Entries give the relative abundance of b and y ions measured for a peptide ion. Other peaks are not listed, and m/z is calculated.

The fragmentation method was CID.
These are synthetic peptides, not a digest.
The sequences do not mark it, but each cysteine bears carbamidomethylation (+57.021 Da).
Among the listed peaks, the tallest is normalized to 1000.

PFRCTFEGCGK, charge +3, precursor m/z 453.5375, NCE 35
550.229 [1000] (y_5); 631.276 [921] (y_10²⁺); 421.186 [700] (y_4); 557.742 [672] (y_9²⁺); 405.192 [260] (b_6²⁺);
697.297 [209] (y_6); 469.713 [188] (b_7²⁺); 331.658 [167] (b_5²⁺); 662.308 [165] (b_5); 606.750 [90] (b_10²⁺);
809.376 [88] (b_6); 561.260 [86] (b_4); 401.230 [84] (b_3); 281.134 [75] (b_4²⁺); 204.134 [72] (y_2);
245.128 [52] (b_2); 364.165 [49] (y_3); 349.152 [46] (y_6²⁺); 498.224 [44] (b_8²⁺); 578.239 [43] (b_9²⁺);
201.118 [41] (b_3²⁺); 275.618 [27] (y_5²⁺); 399.676 [24] (y_7²⁺); 147.113 [22] (y_1); 798.345 [21] (y_7);
938.419 [18] (b_7); 479.691 [15] (y_8²⁺); 995.440 [14] (b_8); 211.097 [10] (y_4²⁺); 958.376 [7] (y_8);
182.586 [3] (y_3²⁺)

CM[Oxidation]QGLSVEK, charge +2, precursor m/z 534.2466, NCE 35
760.420 [1000] (y_7); 462.256 [826] (y_4); 632.361 [786] (y_6); 493.153 [510] (b_4); 308.073 [367] (b_2);
276.155 [232] (y_2); 606.237 [214] (b_5); 436.132 [189] (b_3); 375.224 [177] (y_3); 921.380 [175] (b_8);
575.340 [168] (y_5); 792.338 [87] (b_7); 454.231 [81] (y_8²⁺); 693.269 [71] (b_6); 907.455 [51] (y_8);
288.174 [12] (y_5²⁺); 380.714 [10] (y_7²⁺)

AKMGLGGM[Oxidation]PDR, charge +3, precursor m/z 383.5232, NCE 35
475.215 [1000] (y_9²⁺); 387.199 [649] (y_3); 200.139 [217] (b_2); 388.201 [174] (b_4); 194.604 [154] (b_4²⁺);
175.119 [140] (y_1); 501.285 [128] (b_5); 615.328 [89] (b_7); 539.263 [64] (y_10²⁺); 648.277 [54] (y_6);
558.307 [52] (b_6); 762.364 [49] (b_8); 534.234 [45] (y_4); 331.180 [43] (b_3); 290.146 [30] (y_2);
430.212 [26] (b_9²⁺); 308.168 [23] (b_7²⁺); 591.255 [22] (y_5); 487.725 [18] (b_10²⁺); 251.146 [13] (b_5²⁺);
818.383 [7] (y_8); 279.657 [5] (b_6²⁺); 761.361 [4] (y_7); 166.094 [2] (b_3²⁺); 145.577 [1] (y_2²⁺);
859.416 [1] (b_9)

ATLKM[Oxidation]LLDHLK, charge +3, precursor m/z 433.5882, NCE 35
563.836 [1000] (y_9²⁺); 512.283 [506] (y_4); 614.360 [308] (y_10²⁺); 674.391 [225] (b_6); 507.294 [151] (y_8²⁺);
576.826 [125] (b_10²⁺); 625.367 [113] (y_5); 397.256 [109] (y_3); 173.092 [78] (b_2); 520.284 [65] (b_9²⁺);
337.699 [60] (b_6²⁺); 443.247 [51] (y_7²⁺); 561.307 [48] (b_5); 199.132 [48] (y_3²⁺); 414.271 [47] (b_4);
260.197 [45] (y_2); 394.241 [45] (b_7²⁺); 147.113 [40] (y_1); 313.187 [37] (y_5²⁺); 738.451 [28] (y_6);
885.486 [21] (y_7); 369.729 [18] (y_6²⁺); 902.502 [18] (b_8); 256.645 [14] (y_4²⁺); 281.157 [8] (b_5²⁺);
451.754 [5] (b_8²⁺); 787.475 [3] (b_7); 286.176 [2] (b_3); 207.639 [2] (b_4²⁺)

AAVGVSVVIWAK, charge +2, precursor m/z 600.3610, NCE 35
802.482 [1000] (y_7); 529.324 [646] (y_10²⁺); 958.572 [502] (y_9); 404.229 [401] (y_3); 517.313 [371] (y_4);
616.382 [354] (y_5); 398.240 [343] (b_5); 796.493 [273] (b_9); 715.450 [246] (y_6); 683.409 [230] (b_8);
299.171 [160] (b_4); 901.551 [150] (y_8); 584.340 [148] (b_7); 982.572 [120] (b_10); 485.272 [114] (b_6);
1057.641 [79] (y_10); 1053.609 [75] (b_11); 242.150 [65] (b_3); 218.150 [53] (y_2); 564.842 [35] (y_11²⁺);
451.279 [11] (y_8²⁺); 358.229 [5] (y_6²⁺); 1128.678 [1] (y_11)

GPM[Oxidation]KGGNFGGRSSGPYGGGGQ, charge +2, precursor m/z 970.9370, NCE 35
1511.662 [1000] (y_17); 1136.508 [613] (y_13); 820.382 [548] (y_18²⁺); 866.364 [533] (y_10); 897.902 [411] (b_20²⁺);
1283.576 [356] (y_14); 692.300 [292] (y_8); 1454.641 [269] (y_16); 635.278 [258] (y_7); 783.860 [239] (b_16²⁺);
893.900 [205] (y_19²⁺); 1079.486 [194] (y_12); 869.392 [189] (b_19²⁺); 1306.596 [185] (b_14); 812.370 [184] (b_17²⁺);
1249.574 [149] (b_13); 1639.757 [147] (y_18); 1075.510 [146] (b_11); 840.881 [143] (b_18²⁺); 779.332 [125] (y_9);
1397.619 [117] (y_15); 805.366 [105] (b_8); 1162.542 [98] (b_12); 1022.465 [88] (y_11); 430.212 [86] (b_4);
1566.712 [81] (b_16); 375.162 [69] (y_5); 658.298 [65] (b_7); 942.426 [65] (y_20²⁺); 919.409 [44] (b_10);
538.226 [31] (y_6); 538.259 [31] (b_11²⁺); 487.233 [29] (b_5); 756.335 [27] (y_17²⁺); 544.255 [23] (b_6);
1623.733 [19] (b_17); 653.802 [19] (b_14²⁺); 1786.793 [18] (y_19); 302.117 [16] (b_3); 1403.648 [16] (b_15);
699.313 [14] (y_15²⁺); 702.328 [14] (b_15²⁺); 727.824 [13] (y_16²⁺); 318.141 [11] (y_4); 540.247 [7] (y_12²⁺);
1794.798 [4] (b_20); 625.291 [3] (b_13²⁺); 1680.755 [3] (b_18); 568.758 [3] (y_13²⁺); 460.208 [1] (b_10²⁺)